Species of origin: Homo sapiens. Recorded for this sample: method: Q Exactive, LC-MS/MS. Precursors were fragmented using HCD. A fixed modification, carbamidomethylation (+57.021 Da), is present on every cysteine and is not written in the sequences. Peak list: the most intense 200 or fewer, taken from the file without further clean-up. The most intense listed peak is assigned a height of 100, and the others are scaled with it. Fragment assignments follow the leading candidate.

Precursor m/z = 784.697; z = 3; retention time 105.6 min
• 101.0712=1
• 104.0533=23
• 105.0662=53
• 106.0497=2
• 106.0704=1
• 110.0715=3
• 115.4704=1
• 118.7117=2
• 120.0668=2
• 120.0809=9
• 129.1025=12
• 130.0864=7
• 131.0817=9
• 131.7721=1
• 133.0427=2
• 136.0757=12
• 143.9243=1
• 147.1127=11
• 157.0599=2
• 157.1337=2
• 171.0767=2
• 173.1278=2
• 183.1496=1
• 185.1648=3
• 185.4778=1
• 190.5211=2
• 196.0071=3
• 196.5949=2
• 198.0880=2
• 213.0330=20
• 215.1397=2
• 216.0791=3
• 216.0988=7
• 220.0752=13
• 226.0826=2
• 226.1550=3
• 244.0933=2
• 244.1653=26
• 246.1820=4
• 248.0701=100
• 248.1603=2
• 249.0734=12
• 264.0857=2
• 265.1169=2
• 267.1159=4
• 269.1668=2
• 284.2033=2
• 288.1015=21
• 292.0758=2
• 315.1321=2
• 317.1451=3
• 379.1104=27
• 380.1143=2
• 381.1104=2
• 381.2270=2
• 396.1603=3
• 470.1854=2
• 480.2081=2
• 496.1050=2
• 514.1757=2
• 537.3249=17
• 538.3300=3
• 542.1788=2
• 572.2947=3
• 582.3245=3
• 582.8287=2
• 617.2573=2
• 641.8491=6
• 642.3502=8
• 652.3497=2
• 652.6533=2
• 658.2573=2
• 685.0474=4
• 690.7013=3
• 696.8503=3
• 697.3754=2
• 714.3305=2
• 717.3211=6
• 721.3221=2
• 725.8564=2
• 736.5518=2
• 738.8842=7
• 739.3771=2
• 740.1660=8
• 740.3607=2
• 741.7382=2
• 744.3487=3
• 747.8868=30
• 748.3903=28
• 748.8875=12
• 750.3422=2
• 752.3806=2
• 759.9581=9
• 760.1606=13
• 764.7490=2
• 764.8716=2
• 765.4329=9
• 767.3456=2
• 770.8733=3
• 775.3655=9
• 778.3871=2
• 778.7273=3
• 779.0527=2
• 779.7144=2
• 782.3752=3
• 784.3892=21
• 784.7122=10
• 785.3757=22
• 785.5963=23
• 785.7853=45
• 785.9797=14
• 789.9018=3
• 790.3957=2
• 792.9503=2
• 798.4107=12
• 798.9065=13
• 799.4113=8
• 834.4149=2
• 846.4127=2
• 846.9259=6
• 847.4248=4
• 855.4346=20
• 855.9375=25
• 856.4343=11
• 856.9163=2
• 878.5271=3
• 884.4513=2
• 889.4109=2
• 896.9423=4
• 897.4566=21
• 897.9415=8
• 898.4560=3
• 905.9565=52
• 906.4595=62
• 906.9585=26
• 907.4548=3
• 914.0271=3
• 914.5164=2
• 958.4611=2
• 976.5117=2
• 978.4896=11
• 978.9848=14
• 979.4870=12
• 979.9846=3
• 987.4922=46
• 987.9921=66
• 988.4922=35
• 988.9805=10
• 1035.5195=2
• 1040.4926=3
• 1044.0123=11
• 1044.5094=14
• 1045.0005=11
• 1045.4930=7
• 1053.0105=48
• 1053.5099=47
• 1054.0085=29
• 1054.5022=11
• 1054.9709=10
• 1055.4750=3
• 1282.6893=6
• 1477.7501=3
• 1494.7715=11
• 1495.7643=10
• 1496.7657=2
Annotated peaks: 147.11 = y1; 244.17 = y2; 381.23 = y3; 537.32 = y4; 269.17 = y4^2; 652.35 = y5; 765.43 = y6; 878.53 = y7; 1282.69 = y10; 641.85 = y10^2; 1494.77 = y12; 747.89 = y12^2; 798.41 = y13^2; 855.43 = y14^2; 905.96 = y15^2; 987.49 = y16^2; 1053.01 = y17^2; 248.07 = b2; 379.11 = b3; 542.18 = b4; 1054.97 = b17^2; 129.10 = y1-H2O; 130.09 = y1-NH3; 226.16 = y2-H2O; 1477.75 = y12-NH3; 738.88 = y12-H2O^2; 789.90 = y13-NH3^2; 846.93 = y14-NH3^2; 978.49 = y16-H2O^2; 1044.01 = y17-H2O^2; 220.08 = a2; 514.18 = a4; 198.09 = internal TN-H2O; 216.10 = internal TN; 264.09 = internal CM-CO; 265.12 = internal YT; 292.08 = internal CM; 317.15 = internal TNT; 396.16 = internal MYT; 470.19 = internal PDEQ; 480.21 = internal YTNT; 617.26 = internal PDEQF; 101.07 = immonium Q; 104.05 = immonium M; 110.07 = immonium H; 120.08 = immonium F; 133.04 = immonium C(cam); 136.08 = immonium Y; 249.07 = b2 isotope; 380.11 = b3 isotope; 538.33 = y4 isotope; 642.35 = y10^2 isotope; 748.39 = y12^2 isotope; 748.89 = y12^2 2nd isotope; 798.91 = y13^2 isotope; 799.41 = y13^2 2nd isotope; 847.42 = y14-NH3^2 isotope; 855.94 = y14^2 isotope; 856.43 = y14^2 2nd isotope; 906.46 = y15^2 isotope; 906.96 = y15^2 2nd isotope; 907.45 = y15^2 3rd isotope; 978.98 = y16-H2O^2 isotope; 979.49 = y16-H2O^2 2nd isotope; 979.98 = y16-H2O^2 3rd isotope; 987.99 = y16^2 isotope; 988.49 = y16^2 2nd isotope; 1044.51 = y17-H2O^2 isotope; 1053.51 = y17^2 isotope; 1054.01 = y17^2 2nd isotope; 1054.50 = y17^2 3rd isotope; 1055.48 = b17^2 isotope; 1495.76 = y12 isotope; 1496.77 = y12 2nd isotope
What it could be:
1. SCMYTNTPDEQFILDRHPK (secure)
Modifications: only the fixed ones; Chemical formula: C101H154N28O33S2; Cleavages seen: 14 of 18; Protein match: Peroxisomal sarcosine oxidase (PIPOX, Q9P0Z9); Protein positions: 318-336; Organism: Homo sapiens; Measured neutral mass: 2351.069 Da; Stretches of unproven order: S1-C2, P8-D9, E10-F12